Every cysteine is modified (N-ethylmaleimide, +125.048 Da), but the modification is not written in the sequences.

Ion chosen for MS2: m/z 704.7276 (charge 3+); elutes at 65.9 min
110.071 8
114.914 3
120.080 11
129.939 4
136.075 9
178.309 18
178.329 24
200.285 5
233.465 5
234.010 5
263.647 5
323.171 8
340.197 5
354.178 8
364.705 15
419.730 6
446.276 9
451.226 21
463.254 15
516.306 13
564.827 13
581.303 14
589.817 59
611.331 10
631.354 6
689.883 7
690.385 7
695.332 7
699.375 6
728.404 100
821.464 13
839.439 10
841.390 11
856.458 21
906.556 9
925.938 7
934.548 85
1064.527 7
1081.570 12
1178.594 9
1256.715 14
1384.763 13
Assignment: FGGLVHPLLPPQQPNAGLTR
Probability correct: 0.90
Elemental formula: C97H154N28O25; Matched intensity: 75%; Backbone bonds with an ion: 9 of 19; Neutral mass: 2111.161 Da; Residues whose order the peaks leave open: F1-H6, P7-L8, N15-A16, G17-R20
Fragment matches:
110.071 8 imm. H
114.914 3 unassigned
120.080 11 imm. F
129.939 4 unassigned
136.075 9 unassigned
178.309 18 unassigned
178.329 24 unassigned
200.285 5 unassigned
233.465 5 unassigned
234.010 5 unassigned
263.647 5 unassigned
323.171 8 internal PPQ
340.197 5 unassigned
354.178 8 internal PQQ
364.705 15 y7(2+)
419.730 6 y8-18(2+)
446.276 9 y4
451.226 21 internal PPQQ
463.254 15 unassigned
516.306 13 b10(2+)
564.827 13 b11(2+)
581.303 14 y11-17(2+)
589.817 59 y11(2+)
611.331 10 b6
631.354 6 y6
689.883 7 unassigned
690.385 7 unassigned
695.332 7 unassigned
699.375 6 unassigned
728.404 100 y7
821.464 13 b8
839.439 10 y8-17
841.390 11 unassigned
856.458 21 y8
906.556 9 a9
925.938 7 unassigned
934.548 85 b9
1064.527 7 unassigned
1081.570 12 y10
1178.594 9 unassigned
1256.715 14 b12
1384.763 13 b13

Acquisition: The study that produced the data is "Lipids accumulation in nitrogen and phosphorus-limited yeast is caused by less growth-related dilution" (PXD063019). The study's record names Yarrowia lipolytica and Rhodotorula toruloides. The sample: strain: IFO0880; material: cells; method: label-free data-dependent acquisition, Orbitrap Fusion Lumos. Digested with trypsin. For these spectra the fragmentation method was HCD.